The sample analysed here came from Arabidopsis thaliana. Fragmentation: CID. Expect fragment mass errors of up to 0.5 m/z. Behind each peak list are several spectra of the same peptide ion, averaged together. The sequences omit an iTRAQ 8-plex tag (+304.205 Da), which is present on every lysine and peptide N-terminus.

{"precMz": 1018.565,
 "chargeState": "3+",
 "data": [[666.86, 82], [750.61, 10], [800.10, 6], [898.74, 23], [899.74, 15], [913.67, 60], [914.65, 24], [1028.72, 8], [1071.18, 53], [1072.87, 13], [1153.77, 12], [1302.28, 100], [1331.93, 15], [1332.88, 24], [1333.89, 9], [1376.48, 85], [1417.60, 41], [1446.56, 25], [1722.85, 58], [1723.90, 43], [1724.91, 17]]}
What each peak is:
750.61	y4
913.67	y5 +Y
1028.72	y6 +D
1722.85	y12
1331.93	b7
666.86	b7^2+
1071.18	b14^2+
1302.28	b18^2+
800.10	b10-H2O^2+
914.65	y5 13C
1723.90	y12 13C
Putative peptide: EPLVVGKPSTFMMDYLADK
Conf.: 0.90
Modifications: only the fixed ones; Chemical formula: C118[13C]21H225N30[15N]3O38S2; Intensity explained: 63%; Bond coverage: 5 of 18; Order not fixed by the main ion series: E1-K7, P8-M13, L16-D18